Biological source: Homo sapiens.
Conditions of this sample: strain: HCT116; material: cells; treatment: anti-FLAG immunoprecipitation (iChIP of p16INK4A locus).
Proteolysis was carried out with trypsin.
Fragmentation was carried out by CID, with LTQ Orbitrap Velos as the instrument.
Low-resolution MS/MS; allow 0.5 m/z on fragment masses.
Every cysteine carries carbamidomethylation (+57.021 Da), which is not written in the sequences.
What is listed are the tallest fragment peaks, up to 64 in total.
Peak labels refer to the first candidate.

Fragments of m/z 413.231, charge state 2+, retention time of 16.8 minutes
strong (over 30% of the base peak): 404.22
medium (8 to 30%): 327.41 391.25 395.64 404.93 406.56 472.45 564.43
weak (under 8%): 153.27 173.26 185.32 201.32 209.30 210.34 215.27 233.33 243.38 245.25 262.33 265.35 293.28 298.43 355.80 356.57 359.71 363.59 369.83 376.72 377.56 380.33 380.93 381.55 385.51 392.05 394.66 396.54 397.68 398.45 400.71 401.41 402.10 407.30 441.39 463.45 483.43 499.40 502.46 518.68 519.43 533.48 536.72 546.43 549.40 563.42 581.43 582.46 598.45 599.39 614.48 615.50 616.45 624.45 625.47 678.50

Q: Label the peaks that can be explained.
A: 262.33 b2, 404.22 prec-H2O^2, 406.56 y4, 463.45 y5, 546.43 y6-H2O, 564.43 y6, 598.45 b6-H2O, 599.39 b6-NH3

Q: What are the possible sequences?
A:
1) FNTGPVGK[+6.0201] - 99%

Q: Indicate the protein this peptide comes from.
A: Pre-mRNA-processing-splicing factor 8 (PRPF8, Q6P2Q9), residues 616 to 623.

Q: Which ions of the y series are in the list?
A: y4, y5 and y6.

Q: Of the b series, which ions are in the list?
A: b2.

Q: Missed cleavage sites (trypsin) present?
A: No missed cleavages.